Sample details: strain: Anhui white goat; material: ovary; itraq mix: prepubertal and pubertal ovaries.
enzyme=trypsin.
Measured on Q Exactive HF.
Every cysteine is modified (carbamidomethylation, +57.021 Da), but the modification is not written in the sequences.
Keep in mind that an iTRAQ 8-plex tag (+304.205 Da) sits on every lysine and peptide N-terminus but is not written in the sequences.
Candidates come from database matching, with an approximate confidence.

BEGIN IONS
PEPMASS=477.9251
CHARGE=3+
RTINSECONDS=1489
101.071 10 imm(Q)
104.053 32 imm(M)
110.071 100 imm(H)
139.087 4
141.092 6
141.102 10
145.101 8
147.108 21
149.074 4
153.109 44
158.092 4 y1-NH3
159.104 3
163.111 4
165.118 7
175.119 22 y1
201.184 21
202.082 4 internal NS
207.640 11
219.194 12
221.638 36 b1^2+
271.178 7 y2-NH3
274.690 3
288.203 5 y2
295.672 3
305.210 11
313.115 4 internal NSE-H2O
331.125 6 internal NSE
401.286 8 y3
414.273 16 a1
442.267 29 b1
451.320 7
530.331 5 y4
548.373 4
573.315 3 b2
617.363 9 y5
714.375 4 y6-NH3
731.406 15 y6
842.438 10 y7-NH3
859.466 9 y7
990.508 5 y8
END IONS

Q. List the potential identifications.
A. HMQNSEIIR
ID confidence: 0.99
Lower-ranked matches: none found

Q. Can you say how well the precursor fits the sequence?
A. That is an error of -5.0 ppm, since the calculated m/z is 477.9275.

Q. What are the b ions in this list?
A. b1 and b2.

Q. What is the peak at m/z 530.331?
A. The signal at m/z 530.331 corresponds to y4, namely the last 4 residues (EIIR), charge 1+.

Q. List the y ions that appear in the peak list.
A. y1, y2, y3, y4, y5, y6, y7 and y8.